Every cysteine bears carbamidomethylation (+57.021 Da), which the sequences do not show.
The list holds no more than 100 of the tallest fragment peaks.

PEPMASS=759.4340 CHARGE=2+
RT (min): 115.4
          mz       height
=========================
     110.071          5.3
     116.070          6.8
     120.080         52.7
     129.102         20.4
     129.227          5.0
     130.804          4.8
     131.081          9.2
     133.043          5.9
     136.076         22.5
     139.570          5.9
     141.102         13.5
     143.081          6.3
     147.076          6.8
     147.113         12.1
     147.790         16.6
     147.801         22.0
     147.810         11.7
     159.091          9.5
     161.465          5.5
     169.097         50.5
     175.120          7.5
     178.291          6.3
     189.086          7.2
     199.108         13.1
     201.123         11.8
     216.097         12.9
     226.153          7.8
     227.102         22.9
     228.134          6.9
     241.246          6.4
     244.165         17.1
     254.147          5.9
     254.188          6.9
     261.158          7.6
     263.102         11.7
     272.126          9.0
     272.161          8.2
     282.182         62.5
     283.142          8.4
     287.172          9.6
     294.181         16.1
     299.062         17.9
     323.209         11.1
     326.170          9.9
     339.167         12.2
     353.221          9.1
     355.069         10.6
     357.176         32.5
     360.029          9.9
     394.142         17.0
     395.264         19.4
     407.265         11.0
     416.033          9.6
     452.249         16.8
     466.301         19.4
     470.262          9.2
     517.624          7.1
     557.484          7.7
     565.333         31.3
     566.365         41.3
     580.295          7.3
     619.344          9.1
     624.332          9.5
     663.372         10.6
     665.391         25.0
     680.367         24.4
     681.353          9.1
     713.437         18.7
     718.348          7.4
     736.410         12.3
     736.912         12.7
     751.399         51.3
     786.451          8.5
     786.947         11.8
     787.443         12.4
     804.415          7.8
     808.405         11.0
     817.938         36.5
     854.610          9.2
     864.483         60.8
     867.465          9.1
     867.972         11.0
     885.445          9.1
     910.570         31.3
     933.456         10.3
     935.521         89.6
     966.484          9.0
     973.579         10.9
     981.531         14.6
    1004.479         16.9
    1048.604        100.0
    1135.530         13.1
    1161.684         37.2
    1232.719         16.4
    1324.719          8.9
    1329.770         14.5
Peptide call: STPAILALADGTIFK
Conf.: 99%
Modifications: none
Monoisotopic mass: 1516.8501 Da
Cleavages seen: 12 of 14
What each peak is: 120.080 immonium F; 129.102 y1-H2O; 147.113 y1; 189.086 b2; 254.147 int. GTI-H2O; 272.161 int. GTI; 282.182 int. PAI; 294.181 y2; 339.167 b4-H2O; 357.176 b4; 395.264 int. PAIL; 407.265 y3; 452.249 b5-H2O; 466.301 int. PAILA; 470.262 b5; 565.333 y5; 665.391 y13^2; 680.367 y6; 751.399 y7; 864.483 y8; 935.521 y9; 1048.604 y10; 1161.684 y11; 1232.719 y12; 1329.770 y13

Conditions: The proteins had been digested by trypsin. Spectra from LTQ Orbitrap, fragmentation method HCD.